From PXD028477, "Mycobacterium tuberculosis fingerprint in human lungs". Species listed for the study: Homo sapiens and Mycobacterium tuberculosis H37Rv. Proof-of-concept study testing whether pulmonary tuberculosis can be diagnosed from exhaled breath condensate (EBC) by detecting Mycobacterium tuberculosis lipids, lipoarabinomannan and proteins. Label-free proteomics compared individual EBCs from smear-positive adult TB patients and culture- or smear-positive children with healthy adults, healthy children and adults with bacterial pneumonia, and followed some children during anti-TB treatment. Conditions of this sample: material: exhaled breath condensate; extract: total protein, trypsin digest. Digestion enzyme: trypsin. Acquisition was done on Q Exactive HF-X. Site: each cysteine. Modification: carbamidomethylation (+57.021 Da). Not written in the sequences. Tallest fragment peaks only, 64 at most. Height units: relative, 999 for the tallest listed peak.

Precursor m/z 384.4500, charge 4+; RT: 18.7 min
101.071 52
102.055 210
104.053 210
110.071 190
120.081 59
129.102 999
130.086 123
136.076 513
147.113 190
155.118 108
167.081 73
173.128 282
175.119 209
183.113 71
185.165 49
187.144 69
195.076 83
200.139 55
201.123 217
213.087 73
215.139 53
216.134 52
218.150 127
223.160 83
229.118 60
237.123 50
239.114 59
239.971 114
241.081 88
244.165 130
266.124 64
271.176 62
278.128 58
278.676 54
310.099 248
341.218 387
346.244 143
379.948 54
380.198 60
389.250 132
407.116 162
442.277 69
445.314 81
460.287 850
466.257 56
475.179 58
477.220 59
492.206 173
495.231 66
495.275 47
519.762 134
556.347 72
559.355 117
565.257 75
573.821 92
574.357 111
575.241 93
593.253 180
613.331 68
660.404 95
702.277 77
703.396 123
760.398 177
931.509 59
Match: QEMSKDLEEVKAK
P(correct): 99%
PTMs: none
Precursor mass error: +0.0 ppm
Taxon: Homo sapiens
Annotation: y1 at 147.113; y2 at 218.150; y3 at 346.244; y4 at 445.314; y4++ at 223.160; y5 at 574.357; y6 at 703.396; y8 at 931.509; y8++ at 466.257; y10++ at 573.821; y1-H2O at 129.102; y1-NH3 at 130.086; y2-H2O at 200.139; y2-NH3 at 201.123; y5-H2O at 556.347; y5-H2O++ at 278.676; b2-NH3 at 241.081; b6-NH3 at 702.277; a1 at 101.071; p-H2O++++ at 379.948; p-NH3++++ at 380.198; immonium E at 102.055; immonium M at 104.053